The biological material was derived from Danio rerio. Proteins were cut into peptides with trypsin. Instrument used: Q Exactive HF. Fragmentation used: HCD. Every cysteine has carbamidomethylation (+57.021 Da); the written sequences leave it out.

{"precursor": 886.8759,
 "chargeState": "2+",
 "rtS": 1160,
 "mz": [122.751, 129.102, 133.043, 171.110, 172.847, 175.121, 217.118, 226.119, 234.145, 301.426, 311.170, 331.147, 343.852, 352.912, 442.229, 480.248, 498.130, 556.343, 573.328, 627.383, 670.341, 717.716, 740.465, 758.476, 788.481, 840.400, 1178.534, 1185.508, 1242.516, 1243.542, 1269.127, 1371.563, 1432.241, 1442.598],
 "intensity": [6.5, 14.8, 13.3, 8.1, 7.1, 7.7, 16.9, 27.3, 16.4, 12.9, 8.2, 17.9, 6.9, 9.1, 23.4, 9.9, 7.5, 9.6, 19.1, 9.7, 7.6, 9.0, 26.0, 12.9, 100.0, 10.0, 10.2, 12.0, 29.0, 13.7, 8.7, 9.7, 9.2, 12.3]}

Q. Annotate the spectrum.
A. 234.145 y(2) | 480.248 y(4) | 840.400 y(7) | 1185.508 y(11) | 1242.516 y(12) | 1371.563 y(13) | 1442.598 y(14) | 171.110 b(2) | 331.147 b(3) | 129.102 y(1)-H2O | 217.118 y(2)-NH3 | 1178.534 y(12)-CH4SO | 133.043 Imm-C(cam)

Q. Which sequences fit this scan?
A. LGCAEGGCGACTVM(+15.99)VSK (confident)

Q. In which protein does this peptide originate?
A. Xanthine dehydrogenase/oxidase (xdh, E7F022), residues 54 to 70.

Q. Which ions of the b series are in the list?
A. b2 and b3.

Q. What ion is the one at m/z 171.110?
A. mz=171.110; ion=b(2); description=the first 2 residues (LG), charge 1+

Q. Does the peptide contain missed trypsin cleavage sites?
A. No site was missed.